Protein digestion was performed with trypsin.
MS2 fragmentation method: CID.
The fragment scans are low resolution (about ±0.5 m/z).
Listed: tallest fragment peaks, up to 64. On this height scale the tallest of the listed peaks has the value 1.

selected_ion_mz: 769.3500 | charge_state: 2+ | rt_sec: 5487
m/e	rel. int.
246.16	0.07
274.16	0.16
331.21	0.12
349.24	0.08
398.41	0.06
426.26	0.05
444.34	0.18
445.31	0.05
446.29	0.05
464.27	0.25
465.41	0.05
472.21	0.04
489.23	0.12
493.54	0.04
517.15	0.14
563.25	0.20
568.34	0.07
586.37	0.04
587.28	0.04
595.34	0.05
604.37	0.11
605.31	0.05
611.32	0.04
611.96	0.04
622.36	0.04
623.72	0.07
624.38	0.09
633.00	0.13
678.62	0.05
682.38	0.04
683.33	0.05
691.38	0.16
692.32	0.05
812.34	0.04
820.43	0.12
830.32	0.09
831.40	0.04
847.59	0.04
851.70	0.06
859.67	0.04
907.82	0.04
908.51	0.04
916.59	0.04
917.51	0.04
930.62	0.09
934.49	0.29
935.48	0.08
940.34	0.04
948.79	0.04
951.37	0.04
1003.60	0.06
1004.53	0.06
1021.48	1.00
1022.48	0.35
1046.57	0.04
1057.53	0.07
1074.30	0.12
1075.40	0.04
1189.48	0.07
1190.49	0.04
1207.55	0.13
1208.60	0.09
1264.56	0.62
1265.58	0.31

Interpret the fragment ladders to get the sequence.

Precursor: m/z 769.3500; charge: 2+; neutral mass: 1536.685 Da.

y-ion series, C-terminus onward, starting at 19.018 (water plus a proton):
y ion 349.24: +330.22 = a stretch of undetermined residues
y ion 464.27: +115.03 = D
y ion 563.25: +98.98 = V
y ion 691.38: +128.13 = K/Q
y ion 820.43: +129.05 = E
y ion 934.49: +114.06 = N
y ion 1021.48: +86.99 = S
y ion 1207.55: +186.07 = W
y ion 1264.56: +57.01 = G
Subtract the last y ion from the whole peptide (MH+): 273.13 = a gap, perhaps C(+57.02) + L/I, or S + W

Here is the b series, read from the N-terminus and starting from a proton (1.007):
b2 274.16: +273.15 = a gap, perhaps C(+57.02) + L/I, or S + W
b3 331.21: +57.05 = G
b4 517.15: +185.94 = W
b5 604.37: +87.22 = S
b ion 1189.48: +585.11 = a stretch of undetermined residues
How far from the last b ion to MH+ minus water? 330.20 = a stretch of undetermined residues

Result: [gap 273.15]GWSNE(K/Q)VD[gap 330.22], incomplete where a mass is shown.

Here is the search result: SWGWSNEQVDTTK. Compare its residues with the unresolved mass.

273.15: SW, 273.111 by calculation
330.22: TTK, 330.190 by calculation
Its calculated mass is 1536.684 Da, and the precursor gives 1536.685.

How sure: 0.99
Ion assignments: 349.24 (y3) | 464.27 (y4) | 563.25 (y5) | 691.38 (y6) | 820.43 (y7) | 934.49 (y8) | 1021.48 (y9) | 1207.55 (y10) | 1264.56 (y11) | 633.00 (y11^2) | 274.16 (b2) | 331.21 (b3) | 517.15 (b4) | 604.37 (b5) | 1189.48 (b10) | 586.37 (b5-H2O) | 830.32 (b7-NH3) | 1057.53 (b9-NH3) | 246.16 (a2) | 489.23 (a4) | 1046.57 (a9) | 465.41 (y4 M+1) | 605.31 (b5 M+1) | 692.32 (y6 M+1) | 831.40 (b7-NH3 M+1) | 935.48 (y8 M+1) | 1022.48 (y9 M+1) | 1208.60 (y10 M+1) | 1265.58 (y11 M+1)